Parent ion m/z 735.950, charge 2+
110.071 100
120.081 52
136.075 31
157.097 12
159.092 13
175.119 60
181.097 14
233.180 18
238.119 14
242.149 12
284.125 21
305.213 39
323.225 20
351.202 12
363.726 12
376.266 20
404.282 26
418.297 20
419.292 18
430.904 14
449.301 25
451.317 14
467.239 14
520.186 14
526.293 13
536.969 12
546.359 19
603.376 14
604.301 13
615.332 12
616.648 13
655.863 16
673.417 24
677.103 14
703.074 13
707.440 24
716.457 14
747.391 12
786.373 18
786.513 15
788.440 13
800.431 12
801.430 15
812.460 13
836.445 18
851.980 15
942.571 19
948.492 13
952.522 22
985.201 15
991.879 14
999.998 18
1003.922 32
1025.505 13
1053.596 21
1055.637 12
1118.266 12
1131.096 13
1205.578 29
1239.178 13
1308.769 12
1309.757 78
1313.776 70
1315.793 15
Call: [+304.2071]-LQLGPEILQR
Probability: 0.90
Competing matches: nothing close
Molecular formula: C60[13C]7H116N16[15N]2O18; Calculated mass: 1469.8891 Da; Explained intensity: 16%; Bond coverage: 7 of 9; From protein: Alpha-methylacyl-CoA racemase (AMACR, Q9UHK6); Precursor neutral mass: 1469.885 Da
Ion assignments: 175.119 y1+, 305.213 tag ion, 1053.596 y9+, 418.297 b1+, 942.571 b6+, 546.359 b2+, 716.457 b4+, 812.460 y7+, 1055.637 b7+

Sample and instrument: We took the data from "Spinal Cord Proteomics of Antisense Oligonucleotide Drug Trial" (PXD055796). The sample was obtained from Homo sapiens. The sample was digested using trypsin. Precursors were fragmented using HCD; instrument: Orbitrap Astral.